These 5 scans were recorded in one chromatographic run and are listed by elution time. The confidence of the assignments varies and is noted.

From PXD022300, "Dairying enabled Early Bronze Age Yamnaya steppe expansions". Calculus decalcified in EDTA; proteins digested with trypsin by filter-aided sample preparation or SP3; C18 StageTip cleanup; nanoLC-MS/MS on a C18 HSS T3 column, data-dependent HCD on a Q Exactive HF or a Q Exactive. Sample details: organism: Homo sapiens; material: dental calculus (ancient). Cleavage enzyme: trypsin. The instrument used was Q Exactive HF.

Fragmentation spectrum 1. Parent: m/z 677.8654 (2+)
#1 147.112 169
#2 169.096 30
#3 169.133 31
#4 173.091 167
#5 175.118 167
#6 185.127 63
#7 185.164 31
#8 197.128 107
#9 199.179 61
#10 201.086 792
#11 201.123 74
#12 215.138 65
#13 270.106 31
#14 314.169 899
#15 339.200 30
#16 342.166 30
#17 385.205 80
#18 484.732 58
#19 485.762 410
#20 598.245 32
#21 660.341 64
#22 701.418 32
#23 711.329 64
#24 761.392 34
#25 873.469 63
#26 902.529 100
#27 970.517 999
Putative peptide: not identified

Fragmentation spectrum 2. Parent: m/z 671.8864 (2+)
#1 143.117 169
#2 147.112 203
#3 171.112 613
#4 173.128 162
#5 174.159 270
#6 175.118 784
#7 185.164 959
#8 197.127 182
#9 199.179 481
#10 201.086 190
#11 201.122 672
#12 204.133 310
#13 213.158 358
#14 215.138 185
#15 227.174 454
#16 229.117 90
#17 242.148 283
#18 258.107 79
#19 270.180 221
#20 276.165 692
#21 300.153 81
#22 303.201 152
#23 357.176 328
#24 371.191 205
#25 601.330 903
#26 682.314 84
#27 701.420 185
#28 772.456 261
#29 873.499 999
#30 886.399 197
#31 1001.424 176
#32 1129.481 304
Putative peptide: IGAEVTAGDILVGK (prob. 99%)
Labelled peaks:
a2	143.117
y1	147.112
b2	171.112
y2	204.133
b3	242.148
int(GAE)	258.107
int(LVG)	270.180
int(AEV)	300.153
y3	303.201
int(GAEV)	357.176
b4	371.191
y7	701.420
y8	772.456
y9	873.499

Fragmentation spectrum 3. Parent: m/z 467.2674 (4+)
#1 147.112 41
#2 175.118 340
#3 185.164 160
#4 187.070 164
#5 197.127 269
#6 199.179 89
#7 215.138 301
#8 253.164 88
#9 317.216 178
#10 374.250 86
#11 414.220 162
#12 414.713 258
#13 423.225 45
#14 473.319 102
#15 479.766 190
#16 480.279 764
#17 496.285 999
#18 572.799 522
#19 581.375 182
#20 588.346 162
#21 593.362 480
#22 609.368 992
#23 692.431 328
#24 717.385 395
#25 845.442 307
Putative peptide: LRPEILGEIQEDVAKR (prob. 99%)
Labelled peaks:
y1	175.118
int(GE)	187.070
b2-17	253.164
y3	374.250
y7-18^2	414.220
y7-17^2	414.713
y7^2	423.225
y4	473.319
y8^2	479.766
b4	496.285
y10^2	572.799
a5	581.375
y5	588.346
b5	609.368
y6	717.385
y7	845.442

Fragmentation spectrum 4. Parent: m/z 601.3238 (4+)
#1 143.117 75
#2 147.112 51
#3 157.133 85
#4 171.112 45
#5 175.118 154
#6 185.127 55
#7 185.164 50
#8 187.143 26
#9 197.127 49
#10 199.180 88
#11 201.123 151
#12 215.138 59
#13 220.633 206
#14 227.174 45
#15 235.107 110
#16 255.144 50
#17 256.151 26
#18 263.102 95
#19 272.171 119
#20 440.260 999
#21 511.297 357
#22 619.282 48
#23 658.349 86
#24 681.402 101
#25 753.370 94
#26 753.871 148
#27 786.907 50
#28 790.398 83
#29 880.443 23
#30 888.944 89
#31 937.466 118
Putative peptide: EFARDNKLLGTFELSGIAPAPR (prob. 90%)
Labelled peaks:
int(LG-28)	143.117
int(IA-28)	157.133
int(LG)	171.112
y1	175.118
int(IA)	185.127
int(LL-28)	199.180
int(LS)	201.123
y4^2	220.633
int(LL)	227.174
y2-17	255.144
y5^2	256.151
y2	272.171
y4	440.260
y5	511.297
b5	619.282
y13^2	658.349
y7	681.402

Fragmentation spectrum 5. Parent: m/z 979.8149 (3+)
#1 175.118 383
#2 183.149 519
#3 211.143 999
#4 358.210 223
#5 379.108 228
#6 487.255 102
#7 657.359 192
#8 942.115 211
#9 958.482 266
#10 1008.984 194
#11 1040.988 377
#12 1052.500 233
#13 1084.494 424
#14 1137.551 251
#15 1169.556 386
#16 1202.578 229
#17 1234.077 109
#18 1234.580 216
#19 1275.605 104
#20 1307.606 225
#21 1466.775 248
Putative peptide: IPLFEGLSPDEQEELRAM[+15.9949]M[+15.9949]TQTTLR (prob. 75%) or IPLFEGLSP[+15.9949]DEQEELRAMM[+15.9949]TQTTLR (prob. 5%) or IPLFEGLSP[+15.9949]DEQEELRAM[+15.9949]MTQTTLR (prob. 5%)
The doubt is over which residue is modified.
Labelled peaks under the best match:
y1	175.118
a2	183.149
b2	211.143
int(PLF)	358.210
int(PLFE)	487.255
b6	657.359
y24^3	942.115
parent-64^3	958.482
y17-64^2	1008.984
y17^2	1040.988
y9	1084.494
y20-64^2	1137.551
y20^2	1169.556
y21^2	1234.077
y21^2+i	1234.580
y22-64^2	1275.605
y22^2	1307.606